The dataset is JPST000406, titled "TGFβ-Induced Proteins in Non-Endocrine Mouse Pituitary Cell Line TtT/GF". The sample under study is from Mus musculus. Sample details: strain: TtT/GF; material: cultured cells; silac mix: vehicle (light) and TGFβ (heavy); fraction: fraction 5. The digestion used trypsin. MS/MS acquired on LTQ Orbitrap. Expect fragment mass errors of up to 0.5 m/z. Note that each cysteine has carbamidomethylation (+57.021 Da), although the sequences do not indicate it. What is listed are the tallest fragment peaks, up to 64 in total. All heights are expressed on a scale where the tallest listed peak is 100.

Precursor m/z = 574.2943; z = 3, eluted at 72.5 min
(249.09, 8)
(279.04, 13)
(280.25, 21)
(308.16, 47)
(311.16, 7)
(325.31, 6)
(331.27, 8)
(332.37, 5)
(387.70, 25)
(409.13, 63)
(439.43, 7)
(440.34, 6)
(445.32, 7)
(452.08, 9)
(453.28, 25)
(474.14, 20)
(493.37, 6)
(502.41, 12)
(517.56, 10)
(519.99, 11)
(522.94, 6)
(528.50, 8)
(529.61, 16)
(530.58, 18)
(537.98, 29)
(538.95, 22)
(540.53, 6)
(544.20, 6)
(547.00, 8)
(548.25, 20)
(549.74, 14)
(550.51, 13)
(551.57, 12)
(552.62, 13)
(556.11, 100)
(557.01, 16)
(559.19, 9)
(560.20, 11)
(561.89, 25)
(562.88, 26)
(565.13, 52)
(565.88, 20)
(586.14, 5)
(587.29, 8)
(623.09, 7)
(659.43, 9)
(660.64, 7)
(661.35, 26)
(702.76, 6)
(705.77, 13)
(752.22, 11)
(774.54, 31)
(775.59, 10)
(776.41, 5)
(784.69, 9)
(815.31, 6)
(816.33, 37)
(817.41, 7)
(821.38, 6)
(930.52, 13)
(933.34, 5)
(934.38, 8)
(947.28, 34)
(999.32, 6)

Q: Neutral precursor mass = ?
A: Take the m/z, subtract 1.00728, multiply what remains by 3, and you get 1719.861 Da.

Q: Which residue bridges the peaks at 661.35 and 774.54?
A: Gap 113.19: leucine or isoleucine (L/I), residue mass 113.08.

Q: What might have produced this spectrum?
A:
1. R[+6.0201]GEAQLLMNDFESAK[+6.0201]: 99%

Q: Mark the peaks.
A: 311.16 is y3, 816.33 is y7, 409.13 is y7++, 947.28 is y8, 474.14 is y8++, 530.58 is y9++, 548.25 is b5, 661.35 is b6, 774.54 is b7, 387.70 is b7++, 453.28 is b8++, 705.77 is b12++, 775.59 is b7 iso1, 817.41 is y7 iso1